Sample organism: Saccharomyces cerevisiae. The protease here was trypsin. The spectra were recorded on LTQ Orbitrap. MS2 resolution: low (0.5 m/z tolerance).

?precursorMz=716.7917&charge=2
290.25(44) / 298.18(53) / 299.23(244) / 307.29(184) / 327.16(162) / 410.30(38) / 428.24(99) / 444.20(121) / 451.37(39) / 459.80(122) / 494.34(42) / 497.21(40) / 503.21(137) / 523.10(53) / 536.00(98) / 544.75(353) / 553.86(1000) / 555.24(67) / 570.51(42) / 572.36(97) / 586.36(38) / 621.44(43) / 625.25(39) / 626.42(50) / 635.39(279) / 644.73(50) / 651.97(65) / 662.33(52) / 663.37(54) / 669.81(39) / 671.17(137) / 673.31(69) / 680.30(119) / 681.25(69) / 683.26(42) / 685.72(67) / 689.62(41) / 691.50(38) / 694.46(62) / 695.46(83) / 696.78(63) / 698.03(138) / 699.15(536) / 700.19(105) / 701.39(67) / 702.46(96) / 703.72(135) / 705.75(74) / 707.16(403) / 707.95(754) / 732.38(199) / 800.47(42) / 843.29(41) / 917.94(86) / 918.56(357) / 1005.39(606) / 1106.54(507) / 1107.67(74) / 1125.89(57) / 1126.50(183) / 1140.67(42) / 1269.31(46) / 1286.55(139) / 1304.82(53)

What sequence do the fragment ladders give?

For the precursor at m/z 716.7917 in charge state 2+, the neutral mass is 1431.569 Da.

For the y series, read from the C-terminus and start from water plus a proton (19.018):
y2 307.29: +288.27 = a gap consistent with C(+57.02) + K/Q
y3 444.20: +136.91 = H
y4 572.36: +128.16 = K/Q
y5 732.38: +160.02 = C(+57.02)
y6 918.56: +186.18 = W
y7 1005.39: +86.83 = S
y8 1106.54: +101.15 = T
From the last y ion up to MH+: 326.04 = tentatively Y + Y

Reading from the N-terminal end, the b series starts at a proton (1.007):
b2 327.16: +326.15 = tentatively Y + Y
b3 428.24: +101.08 = T
b5 701.39: +273.15 = a gap consistent with C(+57.02) + L/I, or S + W
b ion 1126.50: +425.11 = an unread stretch
b ion 1286.55: +160.05 = C(+57.02)
How far from the last b ion to MH+ minus water? 128.02 = K/Q

Partial sequence: {326.15}TSWC[Carbamidomethyl](K/Q)HC[Carbamidomethyl](K/Q).

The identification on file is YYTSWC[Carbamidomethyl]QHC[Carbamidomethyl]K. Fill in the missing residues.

YY accounts for the 326.15 gap (calc. 326.127).
The peptide's calculated mass is 1431.570 Da.

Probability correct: 99%
What each peak is:
ion	m/z
y2	307.29
y3	444.20
y4	572.36
y5	732.38
y6	918.56
y6^2+	459.80
y7	1005.39
y7^2+	503.21
y8	1106.54
y8^2+	553.86
y9^2+	635.39
b2	327.16
b3	428.24
b5	701.39
b8	1126.50
b9	1286.55
y2-NH3	290.25
y8-H2O^2+	544.75
b3-H2O	410.30
b4-H2O	497.21
b5-H2O	683.26
b6-H2O	843.29
a2	299.23
parent-H2O^2+	707.95
y8 13C	1107.67